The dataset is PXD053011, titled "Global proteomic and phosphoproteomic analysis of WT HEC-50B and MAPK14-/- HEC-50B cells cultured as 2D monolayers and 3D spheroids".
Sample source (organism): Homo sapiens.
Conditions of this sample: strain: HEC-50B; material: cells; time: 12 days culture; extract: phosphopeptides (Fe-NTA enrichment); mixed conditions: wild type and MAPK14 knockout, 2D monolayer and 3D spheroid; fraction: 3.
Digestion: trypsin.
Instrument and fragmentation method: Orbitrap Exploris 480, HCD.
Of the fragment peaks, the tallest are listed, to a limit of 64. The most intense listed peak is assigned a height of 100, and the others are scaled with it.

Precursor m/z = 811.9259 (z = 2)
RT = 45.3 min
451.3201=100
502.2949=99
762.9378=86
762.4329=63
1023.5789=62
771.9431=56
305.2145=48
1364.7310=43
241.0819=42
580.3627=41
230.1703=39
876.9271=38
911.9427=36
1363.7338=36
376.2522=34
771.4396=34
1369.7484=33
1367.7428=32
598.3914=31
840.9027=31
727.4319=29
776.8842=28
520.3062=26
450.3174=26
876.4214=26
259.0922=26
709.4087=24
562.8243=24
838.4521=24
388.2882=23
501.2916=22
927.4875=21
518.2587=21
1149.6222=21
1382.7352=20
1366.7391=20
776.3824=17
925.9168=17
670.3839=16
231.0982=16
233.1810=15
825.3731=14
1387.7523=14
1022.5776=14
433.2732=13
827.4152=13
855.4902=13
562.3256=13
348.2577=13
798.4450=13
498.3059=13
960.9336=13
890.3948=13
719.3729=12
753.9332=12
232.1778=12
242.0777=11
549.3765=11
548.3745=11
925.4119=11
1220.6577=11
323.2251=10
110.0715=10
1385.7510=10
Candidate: (tmtpro)-AGS(ph)PAQEFK(tmtpro) (99%)
Modified residues: a TMTpro tag on the N-terminus, phosphorylation on S3 and a TMTpro tag on K9
Molecular formula: C57[13C]14H114N13[15N]4O23P
Theoretical neutral mass: 1621.8362 Da
Matched intensity: 35%
Backbone bonds with an ion: 7 of 8
Precursor neutral mass: 1621.837 Da
Specificity: one end was not made by the enzyme
Order taken from the database: P4-A5
Explained peaks:
  451.3201 y1
  502.2949 b3-H3PO4
  762.9378 precursor-H3PO4++
  1023.5789 y6
  305.2145 intact tag
  376.2522 b1
  598.3914 y2
  727.4319 y3
  927.4875 b7-H3PO4
  1149.6222 y8-H3PO4
  670.3839 b5-H3PO4
  433.2732 b2
  855.4902 y4
  348.2577 a1
  798.4450 b6-H3PO4